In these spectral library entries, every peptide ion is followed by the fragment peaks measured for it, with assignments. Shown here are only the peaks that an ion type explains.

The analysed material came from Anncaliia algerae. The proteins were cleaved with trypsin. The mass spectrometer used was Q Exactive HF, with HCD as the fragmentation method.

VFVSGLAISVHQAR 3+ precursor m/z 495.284
(110.071 147) "imm. H",
(120.081 999) "imm. F",
(173.129 73) "internal IS-CO",
(175.118 173) "y1",
(201.123 62) "internal IS",
(219.148 511) "a2",
(226.118 91) "internal VSG-H2O",
(242.149 55) "internal GLA",
(244.127 50) "internal VSG",
(247.143 272) "b2",
(258.144 153) "internal SGL",
(329.180 111) "internal SGLA",
(405.732 56) "y7++",
(441.249 66) "y8++",
(511.273 116) "y4",
(569.823 55) "y11++",
(610.345 61) "y5",
(697.371 305) "y6",
(810.452 169) "y7",
(881.490 194) "y8"
Chance of being right: 99%